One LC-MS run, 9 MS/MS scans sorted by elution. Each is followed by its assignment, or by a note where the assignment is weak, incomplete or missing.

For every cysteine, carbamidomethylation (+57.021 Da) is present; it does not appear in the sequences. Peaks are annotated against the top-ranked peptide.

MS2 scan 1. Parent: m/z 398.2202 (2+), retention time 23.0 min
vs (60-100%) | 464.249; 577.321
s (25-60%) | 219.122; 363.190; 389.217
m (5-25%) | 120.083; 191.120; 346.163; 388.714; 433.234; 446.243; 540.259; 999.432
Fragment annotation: 120.083 (Imm-F), 191.120 (a(2)), 389.217 (prec-H2O 2+), 446.243 (y(4)-H2O), 464.249 (y(4)), 577.321 (y(5))
Peptide call: AFITSTR (uncertain, 60%)

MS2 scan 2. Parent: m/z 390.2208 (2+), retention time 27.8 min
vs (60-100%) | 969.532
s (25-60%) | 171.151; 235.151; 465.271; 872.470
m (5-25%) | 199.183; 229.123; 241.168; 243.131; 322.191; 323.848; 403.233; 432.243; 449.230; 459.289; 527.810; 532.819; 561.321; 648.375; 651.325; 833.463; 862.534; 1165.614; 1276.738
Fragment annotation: none made
Peptide call: unknown

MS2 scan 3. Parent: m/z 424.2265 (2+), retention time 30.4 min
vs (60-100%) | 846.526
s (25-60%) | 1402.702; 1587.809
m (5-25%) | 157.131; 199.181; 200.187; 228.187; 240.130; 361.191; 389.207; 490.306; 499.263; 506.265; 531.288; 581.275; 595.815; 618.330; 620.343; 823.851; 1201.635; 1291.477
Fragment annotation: none made
Peptide call: no confident match

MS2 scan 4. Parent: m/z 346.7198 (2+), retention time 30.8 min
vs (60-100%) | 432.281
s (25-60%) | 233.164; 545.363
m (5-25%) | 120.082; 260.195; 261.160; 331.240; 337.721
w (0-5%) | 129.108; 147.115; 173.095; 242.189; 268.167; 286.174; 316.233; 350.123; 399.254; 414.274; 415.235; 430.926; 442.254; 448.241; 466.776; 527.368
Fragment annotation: none made
Peptide call: no reliable match

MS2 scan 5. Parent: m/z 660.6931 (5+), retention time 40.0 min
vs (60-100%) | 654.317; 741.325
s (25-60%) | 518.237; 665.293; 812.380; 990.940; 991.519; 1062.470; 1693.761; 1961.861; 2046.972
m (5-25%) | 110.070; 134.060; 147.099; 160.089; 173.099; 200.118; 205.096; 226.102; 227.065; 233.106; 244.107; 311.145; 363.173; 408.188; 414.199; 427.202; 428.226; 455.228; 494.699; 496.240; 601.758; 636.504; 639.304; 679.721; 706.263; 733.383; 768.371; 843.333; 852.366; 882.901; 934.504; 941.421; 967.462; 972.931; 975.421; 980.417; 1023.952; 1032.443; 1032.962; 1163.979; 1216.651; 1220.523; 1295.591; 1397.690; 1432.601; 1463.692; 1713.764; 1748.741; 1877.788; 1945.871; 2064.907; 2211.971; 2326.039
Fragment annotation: none made
Peptide call: no peptide assigned

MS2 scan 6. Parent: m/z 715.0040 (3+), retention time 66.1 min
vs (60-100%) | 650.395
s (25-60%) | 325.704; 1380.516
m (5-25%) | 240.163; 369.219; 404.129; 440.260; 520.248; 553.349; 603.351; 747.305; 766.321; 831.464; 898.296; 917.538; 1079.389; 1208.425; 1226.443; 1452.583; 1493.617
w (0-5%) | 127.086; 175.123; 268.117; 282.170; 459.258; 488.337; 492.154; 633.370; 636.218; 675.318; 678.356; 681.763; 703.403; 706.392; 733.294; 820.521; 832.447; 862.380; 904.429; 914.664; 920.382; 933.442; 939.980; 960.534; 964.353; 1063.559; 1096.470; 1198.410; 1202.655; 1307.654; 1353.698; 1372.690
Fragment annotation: 325.704 (y(6) 2+), 369.219 (y(3)), 440.260 (y(4)), 553.349 (y(5)), 633.370 (y(6)-NH3), 650.395 (y(6)), 964.353 (b(8)), 1079.389 (b(9)), 1208.425 (b(10)-H2O), 1226.443 (b(10)), 1380.516 (b(12)), 1493.617 (b(13))
Peptide call: YFSYDCGADFPGIPLAPPR (probable, 90%)
PTMs: only the fixed ones
Precursor error: +1.0 ppm
Share of listed intensity explained: 60%

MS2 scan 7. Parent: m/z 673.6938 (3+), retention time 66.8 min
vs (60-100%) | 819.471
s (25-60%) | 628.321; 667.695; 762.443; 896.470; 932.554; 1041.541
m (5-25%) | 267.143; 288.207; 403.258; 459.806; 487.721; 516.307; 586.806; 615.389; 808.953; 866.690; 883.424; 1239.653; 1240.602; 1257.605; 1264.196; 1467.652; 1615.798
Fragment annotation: 267.143 (b(3)-H2O), 288.207 (y(2)), 487.721 (b(9) 2+), 516.307 (y(4)), 615.389 (y(5)), 667.695 (prec-H2O 3+), 762.443 (y(6)), 819.471 (y(7)), 896.470 (y(16) 2+), 932.554 (y(8)), 1240.602 (b(12)-NH3), 1257.605 (b(12))
Peptide call: QVGNKTECGLLGFVLDLR (probable, 90%)
PTMs: only the fixed ones
Precursor error: -1.2 ppm
Share of listed intensity explained: 66%

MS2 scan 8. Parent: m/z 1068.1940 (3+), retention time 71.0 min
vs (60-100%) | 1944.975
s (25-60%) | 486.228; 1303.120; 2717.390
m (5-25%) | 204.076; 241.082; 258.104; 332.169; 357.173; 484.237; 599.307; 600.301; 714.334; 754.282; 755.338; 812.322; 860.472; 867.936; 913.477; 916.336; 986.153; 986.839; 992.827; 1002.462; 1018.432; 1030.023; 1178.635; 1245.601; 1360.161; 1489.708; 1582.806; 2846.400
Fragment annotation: 357.173 (b(3)), 486.228 (b(4)), 599.307 (b(5)), 714.334 (b(6)), 812.322 (b(7)-NH3), 860.472 (y(8)), 867.936 (y(15) 2+), 1944.975 (y(17)), 2717.390 (y(24)), 2846.400 (y(25))
Peptide call: DLQELDDSTQLPLLCHFSETAEGLTTIR (probable, 90%)
PTMs: only the fixed ones
Precursor error: +3.2 ppm
Share of listed intensity explained: 49%

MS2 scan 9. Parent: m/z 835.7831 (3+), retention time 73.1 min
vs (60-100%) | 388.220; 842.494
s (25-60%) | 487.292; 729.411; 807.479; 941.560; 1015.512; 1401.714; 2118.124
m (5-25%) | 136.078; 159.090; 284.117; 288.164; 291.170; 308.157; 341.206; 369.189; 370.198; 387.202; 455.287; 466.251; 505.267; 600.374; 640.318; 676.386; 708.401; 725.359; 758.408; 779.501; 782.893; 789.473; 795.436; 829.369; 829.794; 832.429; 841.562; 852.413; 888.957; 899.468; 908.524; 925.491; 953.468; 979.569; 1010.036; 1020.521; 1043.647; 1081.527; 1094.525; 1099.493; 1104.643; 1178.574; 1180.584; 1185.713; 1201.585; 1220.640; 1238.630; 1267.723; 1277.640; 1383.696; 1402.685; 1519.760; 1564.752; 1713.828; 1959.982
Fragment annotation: 136.078 (Imm-Y), 159.090 (Imm-W), 291.170 (y(3)), 369.189 (b(3)-H2O), 387.202 (b(3)), 388.220 (y(4)), 455.287 (int VLEL), 466.251 (b(4)-H2O), 487.292 (y(5)), 505.267 (int YVLE), 600.374 (y(6)), 676.386 (b(6)-H2O), 729.411 (y(7)), 789.473 (b(7)-H2O), 807.479 (b(7)), 842.494 (y(8)), 908.524 (b(8)), 941.560 (y(9)), 979.569 (b(9)), 1104.643 (y(10)), 1220.640 (b(12)-H2O), 1238.630 (b(12)), 1383.696 (b(13)-H2O), 1401.714 (b(13)), 1564.752 (b(14)), 2118.124 (b(19))
Peptide call: LSWPPLLTADSGYYVLELVPSGK (secure, 99%)
PTMs: none
Precursor error: +2.9 ppm
Share of listed intensity explained: 64%

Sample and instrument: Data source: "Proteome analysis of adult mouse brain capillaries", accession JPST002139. Taxon: Mus musculus. The study sets up a method to isolate brain capillaries from a single mouse brain for proteomic analysis of the blood-brain barrier. This deposit holds the adult mouse data: brain capillary fractions and whole brain lysates, later compared with neonatal capillary fractions. Digestion protease: trypsin. Measured on TripleTOF 5600.